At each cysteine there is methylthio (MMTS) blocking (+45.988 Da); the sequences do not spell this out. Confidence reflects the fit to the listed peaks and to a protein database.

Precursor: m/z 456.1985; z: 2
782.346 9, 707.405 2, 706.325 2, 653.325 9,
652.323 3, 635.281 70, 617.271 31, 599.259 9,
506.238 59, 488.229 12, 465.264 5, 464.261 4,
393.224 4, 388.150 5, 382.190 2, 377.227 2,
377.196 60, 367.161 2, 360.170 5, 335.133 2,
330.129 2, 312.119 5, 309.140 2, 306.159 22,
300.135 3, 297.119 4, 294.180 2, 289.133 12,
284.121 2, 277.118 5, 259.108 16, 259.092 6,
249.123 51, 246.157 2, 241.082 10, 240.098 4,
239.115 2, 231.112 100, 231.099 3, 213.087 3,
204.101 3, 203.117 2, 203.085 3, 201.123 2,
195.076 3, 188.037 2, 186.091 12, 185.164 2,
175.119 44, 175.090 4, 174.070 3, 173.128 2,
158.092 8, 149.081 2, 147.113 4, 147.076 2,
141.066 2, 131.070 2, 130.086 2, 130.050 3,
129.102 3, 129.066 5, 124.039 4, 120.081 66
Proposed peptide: EFEEAMR
Confidence: confident
Chemical formula: C38H58N10O14S
Precursor error: -3.3 ppm
Bonds covered: 6 of 6
Observed mass: 910.382 Da
Order not shown by the fragments: none
Peak labels:
635.281 y5
120.081 imm F
377.196 y3
506.238 y4
249.123 a2
175.119 y1
617.271 y5-H2O
306.159 y2
259.108 b2-H2O
289.133 y2-NH3
488.229 y4-H2O
241.082 int. EE-H2O
782.346 y6
158.092 y1-NH3
259.092 int. EE
312.119 int. EEA-H2O
388.150 b3-H2O
277.118 b2
360.170 y3-NH3
175.090 int. AM-CO
203.085 int. AM
231.099 int. EE-CO
330.129 int. EEA
309.140 y5-H2O++

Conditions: The sample analysed here came from Marchantia polymorpha. Protein cleavage by trypsin. Measured on Orbitrap Exploris 480 (HCD).